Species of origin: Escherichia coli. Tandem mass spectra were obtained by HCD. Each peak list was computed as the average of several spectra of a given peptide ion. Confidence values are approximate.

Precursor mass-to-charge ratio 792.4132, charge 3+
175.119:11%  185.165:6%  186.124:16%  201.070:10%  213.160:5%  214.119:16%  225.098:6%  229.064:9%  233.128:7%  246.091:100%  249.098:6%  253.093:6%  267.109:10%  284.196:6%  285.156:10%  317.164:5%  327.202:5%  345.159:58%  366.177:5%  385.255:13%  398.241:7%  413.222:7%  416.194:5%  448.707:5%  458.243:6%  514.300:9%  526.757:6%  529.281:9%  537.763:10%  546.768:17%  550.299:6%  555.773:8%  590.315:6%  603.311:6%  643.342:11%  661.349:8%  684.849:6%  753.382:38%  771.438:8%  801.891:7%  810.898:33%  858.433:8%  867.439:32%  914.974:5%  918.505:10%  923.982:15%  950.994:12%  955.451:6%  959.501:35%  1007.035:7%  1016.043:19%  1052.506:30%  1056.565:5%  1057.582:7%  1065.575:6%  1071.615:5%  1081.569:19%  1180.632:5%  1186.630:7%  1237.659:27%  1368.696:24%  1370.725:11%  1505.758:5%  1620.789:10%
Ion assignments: y1 at 175.12, y3 at 385.26, y4 at 514.30, y5 at 643.34, y6 at 771.44, y7 at 918.51, y8 at 1081.57, y9 at 1180.63, y10 at 1237.66, y11 at 1368.70, y11²⁺ at 684.85, y12 at 1505.76, y12²⁺ at 753.38, y13 at 1620.79, y13²⁺ at 810.90, y14²⁺ at 867.44, y15²⁺ at 923.98, y16²⁺ at 959.50, y17²⁺ at 1016.04, y18²⁺ at 1065.58, b2 at 246.09, b3 at 345.16, b4 at 458.24, b5 at 529.28, y13-H2O²⁺ at 801.89, y15-H2O²⁺ at 914.97, y16-NH3²⁺ at 950.99, y17-H2O²⁺ at 1007.04, y18-H2O²⁺ at 1056.57, b2-NH3 at 229.06, b15-NH3²⁺ at 858.43, a3 at 317.16, internal VI-CO at 185.17, internal NV-CO at 186.12, internal VI at 213.16, internal NV at 214.12, internal N(+0.98)H-CO at 225.10, internal N(+0.98)H at 253.09, internal VIA at 284.20, internal NVI at 327.20, internal LN(+0.98)H at 366.18, internal NVIA at 398.24
Interpretation: MNVIAILN(+0.98)HMGVYFKEEPIR
ID confidence: almost certain
Not ruled out: none close
Intensity explained: 77%
Source protein: Inducible lysine decarboxylase (cadA, P0A9H3)
Residues: 1-20
Protein's organism: Escherichia coli